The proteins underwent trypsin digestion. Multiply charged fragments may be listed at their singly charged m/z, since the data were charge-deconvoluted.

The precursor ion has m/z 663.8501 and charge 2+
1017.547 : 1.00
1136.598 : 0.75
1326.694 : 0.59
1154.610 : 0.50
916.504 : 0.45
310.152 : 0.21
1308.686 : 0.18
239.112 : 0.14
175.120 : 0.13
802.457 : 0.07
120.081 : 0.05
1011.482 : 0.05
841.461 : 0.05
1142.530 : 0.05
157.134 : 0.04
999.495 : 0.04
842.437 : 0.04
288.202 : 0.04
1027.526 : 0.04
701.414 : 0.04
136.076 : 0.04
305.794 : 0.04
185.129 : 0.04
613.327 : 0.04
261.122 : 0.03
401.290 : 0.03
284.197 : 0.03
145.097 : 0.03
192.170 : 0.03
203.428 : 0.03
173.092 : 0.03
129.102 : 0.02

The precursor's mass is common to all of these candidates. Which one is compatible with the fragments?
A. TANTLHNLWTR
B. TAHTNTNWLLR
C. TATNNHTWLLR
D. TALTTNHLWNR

B.

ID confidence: 0.99
Peak identities:
175.120: y1
288.202: y2
401.290: y3
701.414: y5
802.457: y6
916.504: y7
1017.547: y8
1154.610: y9
613.327: y10++
173.092: b2
310.152: b3
1136.598: y9-H2O
145.097: a2
1326.694: p